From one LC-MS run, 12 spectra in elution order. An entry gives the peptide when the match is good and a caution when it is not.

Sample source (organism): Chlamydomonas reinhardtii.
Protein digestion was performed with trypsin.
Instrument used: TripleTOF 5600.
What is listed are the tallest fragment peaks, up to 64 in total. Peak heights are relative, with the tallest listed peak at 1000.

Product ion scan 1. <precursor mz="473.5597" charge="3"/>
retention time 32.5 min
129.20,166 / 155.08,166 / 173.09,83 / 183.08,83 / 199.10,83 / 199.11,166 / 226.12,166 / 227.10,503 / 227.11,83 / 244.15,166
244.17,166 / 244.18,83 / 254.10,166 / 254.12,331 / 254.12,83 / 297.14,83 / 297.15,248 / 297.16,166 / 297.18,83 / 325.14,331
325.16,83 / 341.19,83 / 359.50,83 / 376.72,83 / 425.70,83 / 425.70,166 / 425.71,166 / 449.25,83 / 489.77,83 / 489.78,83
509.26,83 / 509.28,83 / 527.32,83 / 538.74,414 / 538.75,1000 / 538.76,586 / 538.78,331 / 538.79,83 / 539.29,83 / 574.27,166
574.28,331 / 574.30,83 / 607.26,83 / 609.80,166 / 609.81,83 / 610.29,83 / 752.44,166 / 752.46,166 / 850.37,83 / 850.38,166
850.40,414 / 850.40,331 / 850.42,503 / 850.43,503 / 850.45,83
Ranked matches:
1) EAAAPEPAKET(ph)PK (confidence 0.90)
PTMs: phosphorylation on T11
Bonds covered: 5 of 12
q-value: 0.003
Taxon: Chlamydomonas reinhardtii
Matched peaks: 173.09 (a2+), 183.08 (b2-H2O+), 244.17 (y2+), 254.12 (b3-H2O+), 325.14 (b4-H2O+), 376.72 (y7-H3PO4++), 425.70 (y7++), 489.77 (y9-H3PO4++), 538.75 (y9++), 574.27 (y10++), 609.80 (y11++), 752.44 (y7-H3PO4+), 850.40 (y7+)

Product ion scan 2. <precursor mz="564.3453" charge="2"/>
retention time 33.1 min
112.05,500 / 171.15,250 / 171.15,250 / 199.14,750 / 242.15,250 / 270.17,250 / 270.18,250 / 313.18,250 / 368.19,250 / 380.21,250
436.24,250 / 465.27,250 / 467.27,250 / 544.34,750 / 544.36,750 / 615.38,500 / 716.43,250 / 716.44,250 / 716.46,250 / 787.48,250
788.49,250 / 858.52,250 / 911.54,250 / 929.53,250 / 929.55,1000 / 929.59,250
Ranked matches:
1) VVAAATAPATKK (confidence 0.99)
PTMs: none
Bonds covered: 6 of 11
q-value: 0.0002
Taxon: Chlamydomonas reinhardtii
Matched peaks: 171.15 (a2+), 199.14 (b2+), 270.18 (b3+), 465.27 (y10++), 544.34 (y5+), 615.38 (y6+), 716.43 (y7+), 787.48 (y8+), 858.52 (y9+), 911.54 (y10-H2O+), 929.55 (y10+)

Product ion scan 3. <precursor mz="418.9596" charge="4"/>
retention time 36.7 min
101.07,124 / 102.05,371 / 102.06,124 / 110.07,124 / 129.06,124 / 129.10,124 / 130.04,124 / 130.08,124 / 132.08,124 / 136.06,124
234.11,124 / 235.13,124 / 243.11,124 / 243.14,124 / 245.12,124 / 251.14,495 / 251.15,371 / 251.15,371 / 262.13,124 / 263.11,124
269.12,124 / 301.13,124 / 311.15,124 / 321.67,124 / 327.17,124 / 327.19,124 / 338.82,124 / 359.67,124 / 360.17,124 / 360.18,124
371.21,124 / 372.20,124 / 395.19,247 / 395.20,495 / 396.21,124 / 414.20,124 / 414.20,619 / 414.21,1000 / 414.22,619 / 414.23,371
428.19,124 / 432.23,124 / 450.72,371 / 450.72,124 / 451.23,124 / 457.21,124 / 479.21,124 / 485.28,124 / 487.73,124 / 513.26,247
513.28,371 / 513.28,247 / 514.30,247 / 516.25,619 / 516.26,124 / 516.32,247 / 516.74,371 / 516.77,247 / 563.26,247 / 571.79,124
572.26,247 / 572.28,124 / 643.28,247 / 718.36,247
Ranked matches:
1) LHYVEGGQAGNREDK (confidence 0.98)
PTMs: none
Bonds covered: 7 of 14
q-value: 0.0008
Taxon: Chlamydomonas reinhardtii
Matched peaks: 102.06 (E immonium), 243.11 (internal GGQ), 251.15 (b2+), 321.67 (b5++), 395.20 (y7++), 396.21 (b3-H2O+), 414.21 (b3+), 450.72 (y8-NH3++), 457.21 (internal GNRE), 479.21 (y9-NH3++), 487.73 (y9++), 513.28 (b4+), 516.25 (y10++), 572.26 (y11-NH3++), 718.36 (y6+)

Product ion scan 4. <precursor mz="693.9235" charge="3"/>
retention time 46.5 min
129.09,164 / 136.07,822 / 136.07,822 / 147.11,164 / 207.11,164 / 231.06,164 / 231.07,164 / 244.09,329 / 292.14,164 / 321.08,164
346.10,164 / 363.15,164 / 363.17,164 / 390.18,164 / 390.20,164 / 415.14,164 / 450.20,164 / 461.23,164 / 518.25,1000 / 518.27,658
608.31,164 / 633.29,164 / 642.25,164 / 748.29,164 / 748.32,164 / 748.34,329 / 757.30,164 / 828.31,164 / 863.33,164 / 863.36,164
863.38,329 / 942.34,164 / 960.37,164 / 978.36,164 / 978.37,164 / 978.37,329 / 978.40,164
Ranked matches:
1) GAYADGDGS(ph)DLDDDDGAGDAK (confidence 0.60)
2) GAY(ph)ADGDGSDLDDDDGAGDAK (confidence 0.25)
The peaks do not settle the modification site.
Taxon: Chlamydomonas reinhardtii
Matched peaks (best match): 136.07 (Y immonium), 363.17 (b4+), 390.20 (y4+), 461.23 (y5+), 518.25 (y6+), 633.29 (y7+), 748.32 (y8+), 863.33 (y9+), 960.37 (y10-H2O+), 978.37 (y10+)

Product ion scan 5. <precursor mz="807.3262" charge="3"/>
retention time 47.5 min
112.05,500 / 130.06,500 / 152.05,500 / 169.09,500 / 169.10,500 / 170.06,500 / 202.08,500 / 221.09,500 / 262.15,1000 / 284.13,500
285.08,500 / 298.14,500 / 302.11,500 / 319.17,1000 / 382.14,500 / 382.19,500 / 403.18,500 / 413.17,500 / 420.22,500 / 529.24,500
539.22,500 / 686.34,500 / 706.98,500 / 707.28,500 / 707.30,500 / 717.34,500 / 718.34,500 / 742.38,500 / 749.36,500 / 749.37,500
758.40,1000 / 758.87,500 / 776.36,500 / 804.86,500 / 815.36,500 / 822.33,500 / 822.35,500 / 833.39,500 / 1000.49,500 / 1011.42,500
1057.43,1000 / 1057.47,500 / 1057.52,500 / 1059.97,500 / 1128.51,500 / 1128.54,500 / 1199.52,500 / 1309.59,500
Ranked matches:
1) WDPAEDGS(ph)PGEAAGGQEEHTGSR (confidence 0.99)
PTMs: phosphorylation on S8
Bonds covered: 9 of 22
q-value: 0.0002
Taxon: Chlamydomonas reinhardtii
Matched peaks: 262.15 (y2+), 302.11 (b2+), 319.17 (y3+), 413.17 (internal DPAE), 420.22 (y4+), 529.24 (y10++), 776.36 (y16-H3PO4++), 804.86 (y17-H3PO4++), 815.36 (y7+), 1011.42 (y20++), 1057.47 (y10+), 1128.51 (y11+), 1199.52 (y12+)

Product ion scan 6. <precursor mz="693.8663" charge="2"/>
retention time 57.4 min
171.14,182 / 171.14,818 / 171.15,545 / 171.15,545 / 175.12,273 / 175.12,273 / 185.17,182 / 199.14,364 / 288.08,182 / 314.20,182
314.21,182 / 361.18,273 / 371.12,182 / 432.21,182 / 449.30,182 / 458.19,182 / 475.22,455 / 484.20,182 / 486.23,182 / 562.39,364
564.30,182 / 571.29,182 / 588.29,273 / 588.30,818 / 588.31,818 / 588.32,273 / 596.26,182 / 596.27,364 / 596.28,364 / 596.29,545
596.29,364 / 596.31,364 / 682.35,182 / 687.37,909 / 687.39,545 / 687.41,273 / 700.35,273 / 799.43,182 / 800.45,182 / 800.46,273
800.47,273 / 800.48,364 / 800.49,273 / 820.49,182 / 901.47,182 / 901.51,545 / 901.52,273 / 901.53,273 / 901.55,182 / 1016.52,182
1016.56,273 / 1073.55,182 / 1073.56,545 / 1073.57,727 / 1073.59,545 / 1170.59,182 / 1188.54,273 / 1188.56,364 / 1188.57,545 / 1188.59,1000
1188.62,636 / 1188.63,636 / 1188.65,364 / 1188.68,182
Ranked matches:
1) VVDGDTLVINGER (confidence 0.99)
PTMs: none
Bonds covered: 10 of 12
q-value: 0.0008
Taxon: Chlamydomonas reinhardtii
Matched peaks: 171.15 (a2+), 175.12 (y1+), 199.14 (b2+), 288.08 (internal DGD), 361.18 (y3+), 475.22 (y4+), 486.23 (b5+), 571.29 (y5-NH3+), 588.31 (y5+), 682.35 (b7-H2O+), 687.37 (y6+), 700.35 (b7+), 799.43 (b8+), 800.46 (y7+), 901.51 (y8+), 1016.52 (y9+), 1073.56 (y10+), 1170.59 (y11-H2O+), 1188.59 (y11+)

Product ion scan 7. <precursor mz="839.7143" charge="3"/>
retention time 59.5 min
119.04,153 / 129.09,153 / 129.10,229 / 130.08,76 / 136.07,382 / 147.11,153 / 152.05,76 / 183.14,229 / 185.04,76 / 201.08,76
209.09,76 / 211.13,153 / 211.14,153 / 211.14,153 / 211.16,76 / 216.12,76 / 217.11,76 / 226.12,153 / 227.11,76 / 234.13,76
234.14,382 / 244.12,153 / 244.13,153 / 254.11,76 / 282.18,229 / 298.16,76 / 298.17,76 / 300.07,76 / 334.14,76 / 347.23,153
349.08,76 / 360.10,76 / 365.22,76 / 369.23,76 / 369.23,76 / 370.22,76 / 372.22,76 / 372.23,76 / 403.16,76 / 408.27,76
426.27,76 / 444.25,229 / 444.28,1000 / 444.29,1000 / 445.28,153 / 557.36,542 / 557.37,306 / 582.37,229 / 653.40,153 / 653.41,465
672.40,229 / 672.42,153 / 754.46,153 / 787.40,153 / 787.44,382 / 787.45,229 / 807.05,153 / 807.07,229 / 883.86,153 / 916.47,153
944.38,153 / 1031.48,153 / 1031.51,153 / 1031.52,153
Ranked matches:
1) KDKPLATYS(ph)DDGDDEDDLPLSK (confidence 0.55)
2) KDKPLAT(ph)YSDDGDDEDDLPLSK (confidence 0.35)
3) KDKPLATY(ph)SDDGDDEDDLPLSK (confidence 0.10)
The peaks do not settle the modification site.
Taxon: Chlamydomonas reinhardtii
Matched peaks (best match): 226.12 (b2-H2O+), 234.14 (y2+), 244.13 (b2+), 282.18 (internal PLA), 347.23 (y3+), 372.22 (b3+), 426.27 (y4-H2O+), 444.28 (y4+), 557.36 (y5+), 582.37 (b5+), 653.40 (b6+), 672.40 (y6+), 754.46 (b7+), 807.05 (parent-H3PO4+++), 883.86 (y16-H3PO4++), 916.47 (y8+), 1031.48 (y9+)

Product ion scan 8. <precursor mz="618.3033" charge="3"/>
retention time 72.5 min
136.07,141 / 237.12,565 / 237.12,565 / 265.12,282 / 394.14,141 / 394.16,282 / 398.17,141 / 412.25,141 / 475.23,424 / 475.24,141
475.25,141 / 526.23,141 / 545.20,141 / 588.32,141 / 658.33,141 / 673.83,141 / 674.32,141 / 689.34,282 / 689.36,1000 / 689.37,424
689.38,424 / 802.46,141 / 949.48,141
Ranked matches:
1) TYELPDGQM(ox)ITIGNER (confidence 0.90)
PTMs: oxidation on M9
Bonds covered: 6 of 15
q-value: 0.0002
Taxon: Chlamydomonas reinhardtii
Matched peaks: 237.12 (a2+), 265.12 (b2+), 394.16 (b3+), 475.23 (y4+), 475.25 (y8++), 673.83 (y12++), 689.36 (y6+), 949.48 (y8+)

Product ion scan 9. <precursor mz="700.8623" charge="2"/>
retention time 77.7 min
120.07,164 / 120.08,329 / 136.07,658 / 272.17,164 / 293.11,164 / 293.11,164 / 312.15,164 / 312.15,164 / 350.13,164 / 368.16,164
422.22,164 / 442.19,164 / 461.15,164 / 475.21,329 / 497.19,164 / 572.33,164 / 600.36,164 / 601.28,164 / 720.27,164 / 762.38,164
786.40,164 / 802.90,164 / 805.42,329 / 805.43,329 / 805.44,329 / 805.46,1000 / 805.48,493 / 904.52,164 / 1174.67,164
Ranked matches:
1) FGYEVPVDYLAK (confidence 0.90)
PTMs: none
Bonds covered: 3 of 11
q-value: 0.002
Taxon: Chlamydomonas reinhardtii
Matched peaks: 120.08 (F immonium), 368.16 (b3+), 497.19 (b4+), 805.44 (y7+), 904.52 (y8+)

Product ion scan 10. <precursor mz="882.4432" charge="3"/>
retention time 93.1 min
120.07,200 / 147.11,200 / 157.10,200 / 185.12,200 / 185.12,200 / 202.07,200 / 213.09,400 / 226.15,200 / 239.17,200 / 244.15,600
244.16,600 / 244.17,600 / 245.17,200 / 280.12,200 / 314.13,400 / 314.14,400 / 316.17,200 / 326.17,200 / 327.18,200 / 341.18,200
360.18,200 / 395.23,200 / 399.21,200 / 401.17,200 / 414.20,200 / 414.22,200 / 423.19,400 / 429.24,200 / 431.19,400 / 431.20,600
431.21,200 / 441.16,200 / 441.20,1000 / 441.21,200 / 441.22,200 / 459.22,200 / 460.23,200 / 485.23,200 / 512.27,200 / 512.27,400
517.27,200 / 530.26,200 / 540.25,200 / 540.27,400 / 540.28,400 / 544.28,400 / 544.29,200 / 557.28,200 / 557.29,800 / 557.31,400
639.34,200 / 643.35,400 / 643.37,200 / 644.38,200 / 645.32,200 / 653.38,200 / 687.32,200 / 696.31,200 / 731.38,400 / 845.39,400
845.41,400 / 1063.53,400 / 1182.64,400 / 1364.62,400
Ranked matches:
1) ALVDMLPDIDVVEGDAFNSSPTDPK (confidence 0.90)
PTMs: none
Bonds covered: 8 of 24
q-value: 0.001
Taxon: Chlamydomonas reinhardtii
Matched peaks: 244.17 (y2+), 341.18 (y3-H2O+), 414.20 (y8-H2O++), 460.23 (y4+), 530.26 (b5+), 540.27 (y5-NH3+), 557.29 (y5+), 643.35 (b6+), 845.41 (y8+), 1063.53 (y10+), 1364.62 (y13+)

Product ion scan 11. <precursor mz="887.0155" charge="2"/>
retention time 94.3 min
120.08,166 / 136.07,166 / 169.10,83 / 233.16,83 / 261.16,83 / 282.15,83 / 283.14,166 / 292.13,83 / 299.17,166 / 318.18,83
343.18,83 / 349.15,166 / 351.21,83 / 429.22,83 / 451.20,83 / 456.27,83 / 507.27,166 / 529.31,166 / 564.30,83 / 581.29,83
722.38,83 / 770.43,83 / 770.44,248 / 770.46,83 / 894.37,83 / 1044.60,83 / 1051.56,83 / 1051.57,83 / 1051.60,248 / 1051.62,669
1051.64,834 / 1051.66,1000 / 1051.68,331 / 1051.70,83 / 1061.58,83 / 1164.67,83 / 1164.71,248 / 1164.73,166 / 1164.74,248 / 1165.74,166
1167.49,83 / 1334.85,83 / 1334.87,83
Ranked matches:
1) FYQGLLPALIQGPLSR (confidence 0.90)
PTMs: none
Bonds covered: 4 of 15
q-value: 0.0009
Taxon: Chlamydomonas reinhardtii
Matched peaks: 283.14 (a2+), 529.31 (y5+), 722.38 (b6+), 770.46 (y7+), 1051.62 (y10+), 1164.71 (y11+)

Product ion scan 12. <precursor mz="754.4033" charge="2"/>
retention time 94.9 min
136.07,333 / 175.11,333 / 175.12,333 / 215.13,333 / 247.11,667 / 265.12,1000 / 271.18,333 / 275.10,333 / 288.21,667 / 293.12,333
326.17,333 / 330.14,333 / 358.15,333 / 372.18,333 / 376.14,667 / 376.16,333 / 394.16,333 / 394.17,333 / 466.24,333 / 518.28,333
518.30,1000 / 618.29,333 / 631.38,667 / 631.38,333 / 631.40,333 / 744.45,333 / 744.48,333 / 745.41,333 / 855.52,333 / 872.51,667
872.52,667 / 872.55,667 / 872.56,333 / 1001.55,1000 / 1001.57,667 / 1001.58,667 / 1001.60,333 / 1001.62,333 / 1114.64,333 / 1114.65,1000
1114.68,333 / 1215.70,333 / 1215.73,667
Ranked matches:
1) EYTLEQLLTEIR (confidence 0.99)
PTMs: none
Bonds covered: 9 of 11
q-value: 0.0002
Taxon: Chlamydomonas reinhardtii
Matched peaks: 175.12 (y1+), 265.12 (a2+), 271.18 (y2-NH3+), 275.10 (b2-H2O+), 288.21 (y2+), 293.12 (b2+), 394.16 (b3+), 518.30 (y4+), 618.29 (b5-H2O+), 631.38 (y5+), 744.45 (y6+), 745.41 (parent-H2O++), 872.52 (y7+), 1001.57 (y8+), 1114.64 (y9+), 1215.70 (y10+)